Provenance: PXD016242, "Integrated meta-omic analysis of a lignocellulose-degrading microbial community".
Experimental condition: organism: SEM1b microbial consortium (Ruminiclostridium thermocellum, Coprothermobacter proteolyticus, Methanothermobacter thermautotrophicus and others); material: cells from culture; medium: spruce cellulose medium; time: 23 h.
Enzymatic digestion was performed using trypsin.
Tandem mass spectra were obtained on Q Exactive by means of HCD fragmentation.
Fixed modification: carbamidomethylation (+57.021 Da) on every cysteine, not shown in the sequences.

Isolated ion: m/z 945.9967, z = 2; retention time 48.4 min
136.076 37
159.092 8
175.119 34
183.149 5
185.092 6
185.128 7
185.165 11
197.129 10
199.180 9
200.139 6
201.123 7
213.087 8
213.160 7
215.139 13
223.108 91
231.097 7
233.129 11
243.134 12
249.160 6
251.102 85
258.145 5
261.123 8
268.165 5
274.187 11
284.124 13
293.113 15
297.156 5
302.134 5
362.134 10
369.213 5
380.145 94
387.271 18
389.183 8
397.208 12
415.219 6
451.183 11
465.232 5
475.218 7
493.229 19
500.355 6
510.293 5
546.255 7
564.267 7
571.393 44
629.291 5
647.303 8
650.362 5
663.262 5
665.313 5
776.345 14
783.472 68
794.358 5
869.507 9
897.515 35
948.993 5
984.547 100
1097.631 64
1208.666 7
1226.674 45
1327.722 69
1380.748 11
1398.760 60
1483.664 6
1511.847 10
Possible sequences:
1) SYEIATEISNPDAILVR - near certain
Modified residues: none
Formula: C83H135N21O29
Calculated mass: 1889.9735 Da
Protein match: D-3-phosphoglycerate dehydrogenase (Cthe_3035, A3DJV2)
Residues: 22-38
Stretches of unproven order: S1-Y2, P11-D12
Fragment annotation: 984.547 y9, 380.145 b3, 223.108 a2, 251.102 b2, 1327.722 y12, 783.472 y7, 1097.631 y10, 1398.760 y13, 1226.674 y11, 571.393 y5, 136.076 imm(Y), 897.515 y8, 175.119 y1, 493.229 b4, 387.271 y3, 293.113 internal YE, 776.345 b7-18, 284.124 internal PDA, 215.139 internal EI-28, 243.134 internal EI, 397.208 internal PDAI, 185.165 internal LV-28, 274.187 y2, 1380.748 y13-18, 362.134 b3-18, 1511.847 y14, 647.303 b6-18, 213.087 internal PD, 185.128 internal IA, 213.160 internal LV, 546.255 b5-18, 201.123 internal IS, 564.267 b5, 475.218 b4-18, 1208.666 y11-18, 231.097 internal TE, 500.355 y4, 415.219 internal EIAT, 185.092 internal PD-28, 465.232 a4, 665.313 b6, 794.358 b7, 302.134 internal ATE, 510.293 internal PDAIL